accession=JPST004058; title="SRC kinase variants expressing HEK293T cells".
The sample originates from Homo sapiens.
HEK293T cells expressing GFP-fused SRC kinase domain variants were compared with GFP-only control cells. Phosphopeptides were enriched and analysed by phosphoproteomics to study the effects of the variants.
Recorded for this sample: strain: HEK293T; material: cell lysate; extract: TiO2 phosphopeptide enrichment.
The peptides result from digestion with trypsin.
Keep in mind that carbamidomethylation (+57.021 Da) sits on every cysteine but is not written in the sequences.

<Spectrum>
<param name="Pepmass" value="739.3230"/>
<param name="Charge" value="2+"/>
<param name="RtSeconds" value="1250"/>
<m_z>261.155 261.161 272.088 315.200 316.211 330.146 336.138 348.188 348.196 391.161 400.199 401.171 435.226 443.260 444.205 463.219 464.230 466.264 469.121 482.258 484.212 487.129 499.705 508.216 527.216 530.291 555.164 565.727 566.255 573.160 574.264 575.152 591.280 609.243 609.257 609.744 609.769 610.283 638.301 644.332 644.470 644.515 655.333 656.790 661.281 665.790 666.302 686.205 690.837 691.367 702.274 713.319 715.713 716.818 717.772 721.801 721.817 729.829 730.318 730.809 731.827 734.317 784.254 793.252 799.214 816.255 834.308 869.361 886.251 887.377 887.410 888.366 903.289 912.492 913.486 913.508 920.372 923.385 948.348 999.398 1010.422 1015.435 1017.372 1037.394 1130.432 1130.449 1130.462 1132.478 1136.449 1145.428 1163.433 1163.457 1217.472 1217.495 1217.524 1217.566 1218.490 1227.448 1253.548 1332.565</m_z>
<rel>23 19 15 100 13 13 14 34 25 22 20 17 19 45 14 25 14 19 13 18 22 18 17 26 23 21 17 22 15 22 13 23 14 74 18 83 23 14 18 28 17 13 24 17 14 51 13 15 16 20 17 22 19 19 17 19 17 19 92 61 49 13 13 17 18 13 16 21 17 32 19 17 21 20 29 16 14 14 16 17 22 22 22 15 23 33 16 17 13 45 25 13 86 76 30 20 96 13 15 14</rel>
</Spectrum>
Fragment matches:
ion	m/z
y3	315.20
y4	443.26
y5	530.29
y6	644.33
y7	887.38
y8	1015.44
y8++	508.22
y9	1130.45
y9++	565.73
y10	1217.47
y10++	609.24
y11++	665.79
b2	261.16
b3	348.19
b4	463.22
b5	591.28
b6	834.31
b7	948.35
b9	1163.43
y7-H2O	869.36
y8-NH3++	499.71
y11-H2O++	656.79
b8-H2O	1017.37
b9-H2O	1145.43
a4	435.23
p-H2O++	730.32
p-NH3++	730.81
int. LSDQ	444.21
y10++ M+1	609.74
Ranked matches:
1. FLSDQY(+79.97)NSQPAK (prob. 99%)
Error: +1.9 ppm
Bond coverage: 9 of 11
Source protein: RPA-related protein RADX (RADX, Q6NSI4)
Location: 717-728
Taxon: Homo sapiens
Observed mass: 1476.631 Da